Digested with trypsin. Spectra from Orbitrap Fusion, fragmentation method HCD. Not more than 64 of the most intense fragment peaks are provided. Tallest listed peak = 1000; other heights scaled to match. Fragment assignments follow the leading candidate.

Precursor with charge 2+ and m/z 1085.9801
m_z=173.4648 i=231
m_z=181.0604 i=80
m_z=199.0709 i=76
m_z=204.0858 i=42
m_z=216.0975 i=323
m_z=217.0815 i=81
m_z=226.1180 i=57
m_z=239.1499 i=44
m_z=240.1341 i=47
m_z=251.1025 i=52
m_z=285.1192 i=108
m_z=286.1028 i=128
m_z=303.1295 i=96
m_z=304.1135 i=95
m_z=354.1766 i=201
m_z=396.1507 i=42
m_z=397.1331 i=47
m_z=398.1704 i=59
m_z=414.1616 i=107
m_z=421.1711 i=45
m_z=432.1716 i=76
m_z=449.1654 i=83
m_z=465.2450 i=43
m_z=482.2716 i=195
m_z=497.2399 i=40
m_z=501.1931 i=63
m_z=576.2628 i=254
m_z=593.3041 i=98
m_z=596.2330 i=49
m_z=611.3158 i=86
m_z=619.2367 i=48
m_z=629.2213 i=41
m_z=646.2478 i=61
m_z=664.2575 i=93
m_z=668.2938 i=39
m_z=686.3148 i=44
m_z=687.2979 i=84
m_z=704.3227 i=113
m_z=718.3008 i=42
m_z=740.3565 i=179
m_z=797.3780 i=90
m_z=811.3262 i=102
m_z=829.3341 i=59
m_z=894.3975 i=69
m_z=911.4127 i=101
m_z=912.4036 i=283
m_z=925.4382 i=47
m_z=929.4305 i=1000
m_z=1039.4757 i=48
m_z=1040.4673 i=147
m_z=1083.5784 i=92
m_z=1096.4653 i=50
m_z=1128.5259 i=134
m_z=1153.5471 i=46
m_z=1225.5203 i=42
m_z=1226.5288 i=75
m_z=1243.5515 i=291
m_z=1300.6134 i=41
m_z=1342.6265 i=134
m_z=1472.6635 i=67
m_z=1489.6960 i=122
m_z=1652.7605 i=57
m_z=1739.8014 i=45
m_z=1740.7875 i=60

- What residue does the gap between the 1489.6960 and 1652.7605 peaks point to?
  With a residue mass of 163.0633, tyrosine (Y) matches the gap of 163.0645.

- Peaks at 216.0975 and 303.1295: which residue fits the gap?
  Taking the difference yields 87.0320, in agreement with serine (S), residue mass 87.0320.

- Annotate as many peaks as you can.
  y5: 576.26
y6 +Q: 704.32
y8 +PQ: 929.43
y10 +AQ: 1128.53
y11 +D: 1243.55
y12 +V: 1342.63
y13 +F: 1489.70
y14 +Y: 1652.76
b2 +SQ: 216.10
b3 +S: 303.13
b4 +E: 432.17
b7 +SYF: 829.33
y6-H2O: 686.31
y6-NH3: 687.30
y8-H2O: 911.41
y8-NH3: 912.40
y9-H2O: 1039.48
y9-NH3: 1040.47
y11-NH3: 1226.53
y13-NH3: 1472.66
b2-NH3: 199.07
b3-H2O: 285.12
b3-NH3: 286.10
b4-H2O: 414.16
b5-H2O: 501.19
b6-H2O: 664.26
b7-H2O: 811.33
b10-H2O: 1096.47
int. SE: 217.08
int. QP: 226.12
int. SY: 251.10
int. SES: 304.11
int. QPQ: 354.18
int. SYF: 398.17
int. PQQK: 482.27
int. SYFV: 497.24
int. PQQKE: 611.32
int. PQQKEE: 740.36

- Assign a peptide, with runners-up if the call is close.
  SQSESYFVDAQPQQKEEGN
ID confidence: 99%

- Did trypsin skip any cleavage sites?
  The missed-cleavage count is 1, with no cut after K15.